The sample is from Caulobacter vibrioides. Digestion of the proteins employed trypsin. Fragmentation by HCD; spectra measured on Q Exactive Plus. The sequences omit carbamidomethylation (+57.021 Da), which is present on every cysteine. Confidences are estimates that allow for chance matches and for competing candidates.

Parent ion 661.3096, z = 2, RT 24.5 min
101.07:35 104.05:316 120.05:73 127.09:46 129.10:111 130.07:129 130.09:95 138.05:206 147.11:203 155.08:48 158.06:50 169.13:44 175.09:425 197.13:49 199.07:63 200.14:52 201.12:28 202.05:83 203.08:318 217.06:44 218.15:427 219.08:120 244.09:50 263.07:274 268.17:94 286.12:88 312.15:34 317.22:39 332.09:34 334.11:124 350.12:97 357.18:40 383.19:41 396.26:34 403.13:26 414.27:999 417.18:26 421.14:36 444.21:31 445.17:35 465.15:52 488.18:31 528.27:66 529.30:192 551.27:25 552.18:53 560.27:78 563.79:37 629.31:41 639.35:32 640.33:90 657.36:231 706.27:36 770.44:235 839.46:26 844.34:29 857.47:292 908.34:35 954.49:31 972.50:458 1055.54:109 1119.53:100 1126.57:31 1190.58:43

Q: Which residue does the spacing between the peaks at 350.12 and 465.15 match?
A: With a residue mass of 115.03, aspartate (D) matches the gap of 115.03.

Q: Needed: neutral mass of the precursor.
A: Neutral mass: 1320.605 Da; formula: (m/z − 1.00728) × 2.

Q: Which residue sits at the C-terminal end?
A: It is lysine (K).

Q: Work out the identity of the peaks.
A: [(101.07, "imm. Q"), (104.05, "imm. M"), (129.10, "y1-H2O"), (130.09, "y1-NH3"), (147.11, "y1"), (169.13, "internal PV-CO"), (175.09, "a2"), (197.13, "internal PV"), (200.14, "y2-H2O"), (201.12, "y2-NH3"), (203.08, "b2"), (218.15, "y2"), (219.08, "internal AM[Oxidation]"), (244.09, "internal QD"), (263.07, "internal M[Oxidation]D"), (268.17, "internal PVA"), (286.12, "b3-CH4SO"), (312.15, "internal DPV"), (317.22, "y3"), (334.11, "internal AM[Oxidation]D"), (350.12, "b3"), (357.18, "internal LQD"), (383.19, "internal DPVA"), (396.26, "y4-H2O"), (414.27, "y4"), (421.14, "internal AM[Oxidation]DS"), (444.21, "internal DSLQ"), (465.15, "b4"), (488.18, "b5-CH4SO"), (528.27, "y10-CH4SO 2+"), (529.30, "y5"), (551.27, "y10-H2O 2+"), (552.18, "b5"), (560.27, "y10 2+"), (629.31, "precursor-CH4SO 2+"), (639.35, "y6-H2O"), (640.33, "y6-NH3"), (657.36, "y6"), (770.44, "y7"), (839.46, "y8-H2O"), (857.47, "y8"), (908.34, "b8"), (954.49, "y9-H2O"), (972.50, "y9"), (1055.54, "y10-CH4SO"), (1119.53, "y10"), (1126.57, "y11-CH4SO"), (1190.58, "y11")]

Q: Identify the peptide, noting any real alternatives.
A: MAM[Oxidation]DSLQDPVAK
Confidence: secure, 99%

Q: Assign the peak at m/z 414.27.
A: That peak, m/z 414.27, is y4: the last 4 residues (PVAK), charge 1+.

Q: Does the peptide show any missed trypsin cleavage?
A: No, none.

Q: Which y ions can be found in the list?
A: y1, y2, y3, y4, y5, y6, y7, y8, y9, y10 and y11.